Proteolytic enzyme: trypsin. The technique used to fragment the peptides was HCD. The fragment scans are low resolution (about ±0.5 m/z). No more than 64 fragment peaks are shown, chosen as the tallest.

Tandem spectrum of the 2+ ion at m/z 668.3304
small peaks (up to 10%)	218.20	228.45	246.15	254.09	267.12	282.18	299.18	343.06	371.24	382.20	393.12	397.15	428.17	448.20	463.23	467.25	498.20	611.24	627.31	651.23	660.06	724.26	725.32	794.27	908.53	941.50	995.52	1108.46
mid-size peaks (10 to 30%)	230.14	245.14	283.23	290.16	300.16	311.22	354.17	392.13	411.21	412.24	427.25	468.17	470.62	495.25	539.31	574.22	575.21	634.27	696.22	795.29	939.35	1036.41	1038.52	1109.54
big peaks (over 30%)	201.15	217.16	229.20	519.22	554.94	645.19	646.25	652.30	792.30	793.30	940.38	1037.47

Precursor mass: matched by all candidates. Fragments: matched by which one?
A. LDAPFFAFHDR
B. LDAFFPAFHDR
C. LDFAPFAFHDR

A
Matching the b and y ions to the spectrum gives 12 for A, 9 for B and 7 for C.

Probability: 0.99
Peaks accounted for: 290.16 y2, 427.25 y3, 574.22 y4, 645.19 y5, 792.30 y6, 939.35 y7, 1036.41 y8, 519.22 y8++, 229.20 b2, 300.16 b3, 397.15 b4, 282.18 b3-H2O, 201.15 a2